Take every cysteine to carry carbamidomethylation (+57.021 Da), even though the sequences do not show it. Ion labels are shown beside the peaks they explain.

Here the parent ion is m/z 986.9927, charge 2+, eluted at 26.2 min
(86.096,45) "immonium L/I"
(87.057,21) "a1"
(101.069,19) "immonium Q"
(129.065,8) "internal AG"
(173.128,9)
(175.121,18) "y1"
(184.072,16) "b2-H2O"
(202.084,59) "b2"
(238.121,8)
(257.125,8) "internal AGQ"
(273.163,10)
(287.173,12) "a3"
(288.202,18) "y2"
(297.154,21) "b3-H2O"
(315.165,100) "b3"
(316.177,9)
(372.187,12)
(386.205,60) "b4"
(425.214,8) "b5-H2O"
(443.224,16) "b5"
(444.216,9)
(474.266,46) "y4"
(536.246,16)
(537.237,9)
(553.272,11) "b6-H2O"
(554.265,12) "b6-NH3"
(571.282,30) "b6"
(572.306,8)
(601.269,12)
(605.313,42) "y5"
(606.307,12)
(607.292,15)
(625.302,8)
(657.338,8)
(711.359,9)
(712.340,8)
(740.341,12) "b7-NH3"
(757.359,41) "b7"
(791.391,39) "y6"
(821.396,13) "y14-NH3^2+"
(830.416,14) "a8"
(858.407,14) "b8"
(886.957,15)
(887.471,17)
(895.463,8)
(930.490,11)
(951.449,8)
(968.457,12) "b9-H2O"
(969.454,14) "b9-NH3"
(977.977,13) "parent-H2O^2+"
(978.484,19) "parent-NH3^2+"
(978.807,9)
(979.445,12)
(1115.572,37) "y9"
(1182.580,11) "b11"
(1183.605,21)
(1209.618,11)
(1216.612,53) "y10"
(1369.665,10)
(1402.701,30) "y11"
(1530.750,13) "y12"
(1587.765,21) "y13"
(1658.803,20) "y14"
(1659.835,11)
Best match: NSIAGQWTQPVWMGELR (0.99)
Mods: none
Formula: C88H133N25O25S
Calculated mass: 1971.9625 Da
Error: +4.2 ppm
Cleavages seen: 12 of 16
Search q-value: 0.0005
Precursor neutral mass: 1971.971 Da
Residues the ladder does not order: N1-S2, Q9-V11, G14-E15

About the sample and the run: enzyme=trypsin. Precursor fragmentation: CID.